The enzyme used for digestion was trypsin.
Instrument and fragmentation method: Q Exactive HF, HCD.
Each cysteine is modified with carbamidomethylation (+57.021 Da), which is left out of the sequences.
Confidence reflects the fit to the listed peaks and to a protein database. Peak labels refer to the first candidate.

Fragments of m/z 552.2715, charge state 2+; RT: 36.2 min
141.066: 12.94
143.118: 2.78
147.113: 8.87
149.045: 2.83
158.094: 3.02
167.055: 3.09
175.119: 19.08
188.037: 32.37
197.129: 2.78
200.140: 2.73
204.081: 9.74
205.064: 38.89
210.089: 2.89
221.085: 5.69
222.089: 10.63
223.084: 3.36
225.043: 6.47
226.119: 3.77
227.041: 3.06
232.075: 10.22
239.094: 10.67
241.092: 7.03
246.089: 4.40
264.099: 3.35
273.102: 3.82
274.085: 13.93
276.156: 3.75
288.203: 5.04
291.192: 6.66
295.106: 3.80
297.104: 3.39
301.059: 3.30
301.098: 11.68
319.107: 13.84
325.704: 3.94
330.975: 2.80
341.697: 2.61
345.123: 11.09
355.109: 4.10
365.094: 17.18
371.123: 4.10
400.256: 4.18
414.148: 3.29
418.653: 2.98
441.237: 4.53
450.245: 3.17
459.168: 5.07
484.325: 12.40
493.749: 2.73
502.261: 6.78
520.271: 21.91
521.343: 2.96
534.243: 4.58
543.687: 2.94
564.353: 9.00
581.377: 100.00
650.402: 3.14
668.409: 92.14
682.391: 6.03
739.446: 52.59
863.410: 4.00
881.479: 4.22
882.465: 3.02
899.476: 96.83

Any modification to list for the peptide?
Yes. The peptide carries the following: oxidation on M2.

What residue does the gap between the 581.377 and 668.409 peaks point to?
The gap comes to 87.032. The residue that fits is serine (S), residue mass 87.032.

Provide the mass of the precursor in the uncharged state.
1102.528 Da. Working: subtract the proton mass 1.00728 from the m/z, then multiply by 2.

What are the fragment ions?
  175.12 y1
  288.20 y2
  484.33 y4
  581.38 y5
  291.19 y5^2+
  668.41 y6
  739.45 y7
  899.48 y8
  450.25 y8^2+
  205.06 b2
  365.09 b3
  158.09 y1-NH3
  564.35 y5-NH3
  650.40 y6-H2O
  325.70 y6-H2O^2+
  441.24 y8-H2O^2+
  141.07 b2-CH4SO
  301.10 b3-CH4SO
  459.17 b5-CH4SO
  520.27 p-CH4SO^2+
  197.13 internal PV
  204.08 internal CA-CO
  232.08 internal CA
  319.11 internal CAS

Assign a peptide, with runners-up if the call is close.
#1 GM(ox)CASPPVIR (99%)